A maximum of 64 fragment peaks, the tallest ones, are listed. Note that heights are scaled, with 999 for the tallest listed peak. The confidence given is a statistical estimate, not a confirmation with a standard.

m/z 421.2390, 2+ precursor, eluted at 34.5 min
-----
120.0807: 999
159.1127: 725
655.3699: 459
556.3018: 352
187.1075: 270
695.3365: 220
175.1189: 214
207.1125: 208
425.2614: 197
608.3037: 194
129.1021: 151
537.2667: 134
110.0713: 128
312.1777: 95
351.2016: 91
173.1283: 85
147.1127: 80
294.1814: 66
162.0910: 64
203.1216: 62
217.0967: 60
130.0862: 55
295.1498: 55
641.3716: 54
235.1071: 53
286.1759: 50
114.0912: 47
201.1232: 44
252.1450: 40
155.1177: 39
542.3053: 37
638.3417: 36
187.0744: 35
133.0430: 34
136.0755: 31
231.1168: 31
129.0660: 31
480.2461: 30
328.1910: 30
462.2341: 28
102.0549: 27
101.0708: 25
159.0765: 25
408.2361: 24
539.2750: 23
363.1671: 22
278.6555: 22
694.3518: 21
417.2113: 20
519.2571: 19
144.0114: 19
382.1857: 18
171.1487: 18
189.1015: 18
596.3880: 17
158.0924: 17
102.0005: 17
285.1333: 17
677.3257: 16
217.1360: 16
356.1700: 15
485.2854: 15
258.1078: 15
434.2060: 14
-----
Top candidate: SVVMIHR
Assignment confidence: secure, 98%
Modifications: none
Chemical formula: C36H64N12O9S
Mass error: -0.6 ppm
Intensity explained: 46%
Bond coverage: 5 of 6
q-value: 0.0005
Source protein: Ferredoxin--NADP reductase 2 (Rmet_2452, Q1LKJ7)
Termini: one end was not made by the enzyme
Peak assignments:
mz,ion
110.0713,H immonium
158.0924,y1-NH3
159.1127,a2
175.1189,y1
187.1075,b2
203.1216,internal VM-CO
231.1168,internal VM
278.6555,y4^2
286.1759,b3
295.1498,y2-NH3
312.1777,y2
328.1910,y5^2
408.2361,y3-NH3
425.2614,y3
539.2750,y4-NH3
556.3018,y4
638.3417,y5-NH3
655.3699,y5

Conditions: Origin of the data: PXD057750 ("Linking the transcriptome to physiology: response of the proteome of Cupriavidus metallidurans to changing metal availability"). organism=Cupriavidus metallidurans CH34. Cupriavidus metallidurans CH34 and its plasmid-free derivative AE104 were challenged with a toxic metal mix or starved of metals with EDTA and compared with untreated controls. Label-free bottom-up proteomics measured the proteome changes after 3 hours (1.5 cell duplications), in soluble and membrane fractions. Conditions of this sample: medium: Tris-buffered mineral salt medium with sodium gluconate. Digestion protease: trypsin. Fragmentation by HCD; spectra measured on Orbitrap Exploris 480.